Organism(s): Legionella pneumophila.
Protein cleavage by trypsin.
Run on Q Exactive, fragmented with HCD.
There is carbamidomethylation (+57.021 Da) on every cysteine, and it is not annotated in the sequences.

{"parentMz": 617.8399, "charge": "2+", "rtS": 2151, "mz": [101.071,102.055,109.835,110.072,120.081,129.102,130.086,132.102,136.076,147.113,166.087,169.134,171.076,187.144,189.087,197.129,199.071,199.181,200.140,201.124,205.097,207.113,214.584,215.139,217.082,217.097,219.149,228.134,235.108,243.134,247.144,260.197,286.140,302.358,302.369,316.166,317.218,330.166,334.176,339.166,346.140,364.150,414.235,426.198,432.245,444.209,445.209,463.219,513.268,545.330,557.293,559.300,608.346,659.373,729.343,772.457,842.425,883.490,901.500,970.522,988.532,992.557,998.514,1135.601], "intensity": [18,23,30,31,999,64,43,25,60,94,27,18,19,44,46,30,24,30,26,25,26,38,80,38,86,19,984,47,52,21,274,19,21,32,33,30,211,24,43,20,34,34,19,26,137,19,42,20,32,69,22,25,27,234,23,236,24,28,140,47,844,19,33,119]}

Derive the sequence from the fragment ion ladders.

The neutral mass calculated from the precursor m/z 617.8399 and charge 2+ is 1233.665 Da.

The y series is read from the C-terminus and starts from water plus a proton (19.018):
y1 147.113: +128.095 = K
y2 260.197: +113.084 = L/I
y3 317.218: +57.021 = G
y4 432.245: +115.027 = D
y5 545.330: +113.085 = L/I
y6 659.373: +114.043 = N
y7 772.457: +113.084 = L/I
y8 901.500: +129.043 = E
y9 988.532: +87.032 = S
y10 1135.601: +147.069 = F
Last y ion to MH+: 99.07 = V

b series, N-terminal end first, starting from the mass of a proton (1.007):
b2 247.144: +246.137 = a gap (could be F + V, in either order)
b3 334.176: +87.032 = S
b4 463.219: +129.043 = E

The matched peptide reads VFSEINIDGLK and has a calculated mass of 1233.661 Da. Telling L from I takes more than these masses.

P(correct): 99%
Peak labels:
- imm. E, 102.055
- imm. F, 120.081
- y1-H2O, 129.102
- y1-NH3, 130.086
- y1, 147.113
- internal-SE-CO, 189.087
- internal-SE-H2O, 199.071
- internal-IN-CO, 200.140
- internal-FS-CO, 207.113
- internal-EI-CO, 215.139
- internal-SE, 217.082
- internal-FS-H2O, 217.097
- a2, 219.149
- internal-IN, 228.134
- internal-FS, 235.108
- internal-EI, 243.134
- b2, 247.144
- y2, 260.197
- internal-IDG, 286.140
- b3-H2O, 316.166
- y3, 317.218
- internal-SEI, 330.166
- b3, 334.176
- internal-FSE-H2O, 346.140
- internal-FSE, 364.150
- y4-H2O, 414.235
- y4, 432.245
- internal-SEIN, 444.209
- b4-H2O, 445.209
- b4, 463.219
- y5, 545.330
- y10-H2O 2+, 559.300
- y6, 659.373
- y7, 772.457
- y8-H2O, 883.490
- y8, 901.500
- y9-H2O, 970.522
- y9, 988.532
- y10, 1135.601